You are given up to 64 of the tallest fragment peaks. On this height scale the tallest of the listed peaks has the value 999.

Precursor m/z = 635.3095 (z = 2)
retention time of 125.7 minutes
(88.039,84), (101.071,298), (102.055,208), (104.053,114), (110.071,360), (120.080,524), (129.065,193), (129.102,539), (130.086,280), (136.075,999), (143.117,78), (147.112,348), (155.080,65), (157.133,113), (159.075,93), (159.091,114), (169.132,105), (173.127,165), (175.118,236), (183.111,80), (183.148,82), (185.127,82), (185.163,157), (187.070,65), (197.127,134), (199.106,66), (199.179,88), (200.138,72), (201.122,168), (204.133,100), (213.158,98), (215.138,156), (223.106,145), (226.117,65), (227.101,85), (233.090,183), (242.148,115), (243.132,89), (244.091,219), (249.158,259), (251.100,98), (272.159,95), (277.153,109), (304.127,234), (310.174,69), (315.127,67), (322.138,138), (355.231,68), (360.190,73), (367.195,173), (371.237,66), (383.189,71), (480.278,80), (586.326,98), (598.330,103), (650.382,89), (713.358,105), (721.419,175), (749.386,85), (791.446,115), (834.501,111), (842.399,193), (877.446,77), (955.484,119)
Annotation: y1+ 175.118; y4+ 598.330; y5+ 713.358; y6+ 842.399; y7+ 955.484; b2+ 129.065; b3+ 244.091; b4+ 315.127; a2+ 101.071; immonium D 88.039; immonium E 102.055; immonium F 120.080; immonium Y 136.075
Best match: GADALEDFLYR
Posterior probability: 99%
PTMs: none
Elemental formula: C57H84N14O19
Calculated mass: 1268.6037 Da
Bonds covered: 7 of 10
Protein match: RNA helicase (LOC115577141, A0A671UZI2)
Residues: 535-545
Observed mass: 1268.604 Da
Stretches of unproven order: G1-A2, F8-Y10
Looks chimeric with: YSALIAGIIYGK, charge 2, m/z 634.87; its peaks: y1+ 147.112; y2+ 204.133; b2+ 251.100; b3+ 322.138; y3+ 367.195; y4+ 480.278; y6+ 650.382; y7+ 721.419; y8+ 834.501

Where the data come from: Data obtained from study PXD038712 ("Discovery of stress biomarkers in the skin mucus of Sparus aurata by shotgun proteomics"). The sample derives from Sparus aurata. The sample: material: skin mucus; treatment: hypoxia. Protease for the digest: trypsin. Tandem mass spectra were obtained on Q Exactive.